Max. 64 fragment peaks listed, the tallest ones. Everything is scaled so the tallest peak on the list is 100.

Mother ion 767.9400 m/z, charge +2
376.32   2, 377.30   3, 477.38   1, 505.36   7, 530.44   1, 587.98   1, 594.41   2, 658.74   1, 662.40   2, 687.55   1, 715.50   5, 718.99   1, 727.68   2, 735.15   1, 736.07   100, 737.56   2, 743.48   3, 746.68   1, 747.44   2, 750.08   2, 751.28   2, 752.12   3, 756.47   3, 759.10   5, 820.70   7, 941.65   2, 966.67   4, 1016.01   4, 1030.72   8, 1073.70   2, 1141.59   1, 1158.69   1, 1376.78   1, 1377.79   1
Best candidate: [+229.1629]-FQPLPEAM[+15.9949]K[+229.1629] (prob. 99%)
Modified residues: a TMT 6/10/11-plex tag on the N-terminus, oxidation on M8 and a TMT 6/10/11-plex tag on K9 | Monoisotopic mass: 1533.8631 Da | Precursor mass error: +1.5 ppm | Organism: Homo sapiens | Observed mass: 1533.865 Da
Peak assignments: 1030.72 is y7+; 759.10 is prec-H2O++; 715.50 is b4+; 377.30 is b1+; 594.41 is y3+; 376.32 is y1+; 477.38 is a2+

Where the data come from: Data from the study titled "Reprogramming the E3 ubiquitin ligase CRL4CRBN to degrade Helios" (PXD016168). The biological source of the sample is Homo sapiens. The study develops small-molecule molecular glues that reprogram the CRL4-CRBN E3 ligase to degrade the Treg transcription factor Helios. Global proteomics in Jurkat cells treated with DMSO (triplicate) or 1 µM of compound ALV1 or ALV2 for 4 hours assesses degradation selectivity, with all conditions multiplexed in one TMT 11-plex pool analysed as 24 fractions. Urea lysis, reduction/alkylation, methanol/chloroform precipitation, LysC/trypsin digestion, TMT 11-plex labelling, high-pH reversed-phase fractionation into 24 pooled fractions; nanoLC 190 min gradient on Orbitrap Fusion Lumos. Proteins were digested with trypsin. Precursors were fragmented using CID; instrument: Orbitrap Fusion Lumos. The fragment scans are low resolution (about ±0.5 m/z).